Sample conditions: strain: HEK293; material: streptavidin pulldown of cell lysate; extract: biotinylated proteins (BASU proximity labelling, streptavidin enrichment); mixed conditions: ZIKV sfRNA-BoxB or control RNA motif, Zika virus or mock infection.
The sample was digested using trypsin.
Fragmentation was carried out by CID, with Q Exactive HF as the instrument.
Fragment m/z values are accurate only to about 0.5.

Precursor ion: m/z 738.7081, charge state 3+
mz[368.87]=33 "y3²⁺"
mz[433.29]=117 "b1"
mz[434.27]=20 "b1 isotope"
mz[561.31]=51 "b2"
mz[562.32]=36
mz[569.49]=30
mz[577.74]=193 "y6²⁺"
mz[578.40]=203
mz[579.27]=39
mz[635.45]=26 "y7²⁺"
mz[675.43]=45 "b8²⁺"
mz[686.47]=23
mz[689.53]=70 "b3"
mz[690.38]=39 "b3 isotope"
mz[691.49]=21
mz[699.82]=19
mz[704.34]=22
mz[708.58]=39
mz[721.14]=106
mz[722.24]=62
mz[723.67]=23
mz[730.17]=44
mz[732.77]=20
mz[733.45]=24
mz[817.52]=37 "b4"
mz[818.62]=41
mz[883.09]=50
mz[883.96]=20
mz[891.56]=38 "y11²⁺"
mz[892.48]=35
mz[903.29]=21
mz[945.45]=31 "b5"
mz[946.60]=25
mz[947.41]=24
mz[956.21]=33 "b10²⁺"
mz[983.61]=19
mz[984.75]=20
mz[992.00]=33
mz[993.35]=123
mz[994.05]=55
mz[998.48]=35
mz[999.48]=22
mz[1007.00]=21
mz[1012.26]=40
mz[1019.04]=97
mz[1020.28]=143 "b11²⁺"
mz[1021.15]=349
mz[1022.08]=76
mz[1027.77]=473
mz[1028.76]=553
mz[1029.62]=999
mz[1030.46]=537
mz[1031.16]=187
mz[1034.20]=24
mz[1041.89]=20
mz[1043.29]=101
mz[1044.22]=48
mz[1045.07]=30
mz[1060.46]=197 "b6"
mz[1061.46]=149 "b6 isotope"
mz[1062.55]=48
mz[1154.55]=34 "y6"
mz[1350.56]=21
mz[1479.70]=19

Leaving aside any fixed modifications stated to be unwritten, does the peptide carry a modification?
Yes. To be listed: a TMTpro tag on the N-terminus, carbamidomethylation on C7 and a TMTpro tag on K10.

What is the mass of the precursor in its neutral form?
Subtract 1.00728 from the m/z and multiply the result by 3: 2213.102 Da.

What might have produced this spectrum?
[+304.2071]-QQQQQDC[+57.0215]EEK[+304.2071]ER
P(correct): 0.99

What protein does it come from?
Rab GTPase-binding effector protein 2 (RABEP2, Q9H5N1), residues 109 to 120.

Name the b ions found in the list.
b1, b2, b3, b4, b5, b6, b8, b10 and b11.